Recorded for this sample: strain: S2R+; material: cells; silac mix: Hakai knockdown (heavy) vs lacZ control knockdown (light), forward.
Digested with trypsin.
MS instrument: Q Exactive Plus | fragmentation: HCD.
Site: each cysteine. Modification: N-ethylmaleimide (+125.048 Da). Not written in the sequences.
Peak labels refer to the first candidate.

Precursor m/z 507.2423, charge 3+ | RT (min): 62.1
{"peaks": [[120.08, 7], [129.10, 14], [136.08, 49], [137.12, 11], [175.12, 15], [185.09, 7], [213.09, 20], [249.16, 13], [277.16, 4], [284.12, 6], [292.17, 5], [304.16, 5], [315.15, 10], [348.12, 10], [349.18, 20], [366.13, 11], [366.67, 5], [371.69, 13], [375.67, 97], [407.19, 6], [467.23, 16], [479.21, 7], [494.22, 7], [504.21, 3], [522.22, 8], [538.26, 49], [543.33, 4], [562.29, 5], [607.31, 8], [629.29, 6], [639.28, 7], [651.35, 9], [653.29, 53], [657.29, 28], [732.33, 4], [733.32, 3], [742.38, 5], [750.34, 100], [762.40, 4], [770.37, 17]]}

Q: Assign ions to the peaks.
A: 136.08 = Imm-Y; 175.12 = y(1)+; 185.09 = int. PD-CO; 213.09 = int. PD; 249.16 = int. YL-CO; 277.16 = int. YL; 284.12 = int. PDA; 292.17 = b(2)+; 304.16 = y(2)+; 348.12 = int. DSY-H2O; 366.13 = int. DSY; 366.67 = y(6)-H2O++; 375.67 = y(6)++; 407.19 = b(3)+; 467.23 = y(3)+; 479.21 = int. DSYL; 494.22 = b(4)+; 538.26 = y(4)+; 629.29 = a(5)+; 639.28 = b(5)-H2O+; 653.29 = y(5)+; 657.29 = b(5)+; 732.33 = y(6)-H2O+; 733.32 = y(6)-NH3+; 742.38 = a(6)+; 750.34 = y(6)+; 770.37 = b(6)+

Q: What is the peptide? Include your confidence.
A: YKDSYLPDAYER
How sure: 99%
Lower-ranked matches: none

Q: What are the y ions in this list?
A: y1, y2, y3, y4, y5 and y6.

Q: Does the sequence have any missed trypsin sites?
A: n = 1; after K2.

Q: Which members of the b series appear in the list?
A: b2, b3, b4, b5 and b6.